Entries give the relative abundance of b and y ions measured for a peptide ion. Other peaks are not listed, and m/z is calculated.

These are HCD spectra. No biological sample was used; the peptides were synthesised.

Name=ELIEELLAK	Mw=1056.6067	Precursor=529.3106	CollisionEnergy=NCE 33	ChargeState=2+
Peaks
147.113 / 72 <y1>; 218.150 / 36 <y2>;
243.134 / 58 <b2>; 331.234 / 33 <y3>;
356.218 / 9 <b3>; 408.247 / 5 <y7²⁺>;
444.318 / 20 <y4>; 485.261 / 17 <b4>;
573.361 / 43 <y5>; 702.403 / 100 <y6>;
815.487 / 59 <y7>

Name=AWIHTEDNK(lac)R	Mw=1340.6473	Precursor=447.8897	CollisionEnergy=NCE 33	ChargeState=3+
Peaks
175.119 / 26 <y1>; 258.124 / 12 <b2>;
375.235 / 7 <y2>; 486.231 / 48 <y7²⁺>;
489.278 / 28 <y3>; 508.267 / 1 <b4>;
542.773 / 6 <y8²⁺>; 604.305 / 18 <y4>;
635.812 / 1 <y9²⁺>; 733.348 / 30 <y5>;
834.395 / 100 <y6>; 971.454 / 24 <y7>;
1084.538 / 3 <y8>

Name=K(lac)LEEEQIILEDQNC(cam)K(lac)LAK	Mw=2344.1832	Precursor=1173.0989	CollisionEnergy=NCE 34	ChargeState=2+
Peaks
147.113 / 37 <y1>; 218.150 / 27 <y2>;
314.207 / 100 <b2>; 331.234 / 17 <y3>;
443.250 / 91 <b3>; 531.350 / 27 <y4>;
572.293 / 20 <b4>; 701.335 / 17 <b5>;
829.394 / 25 <b6>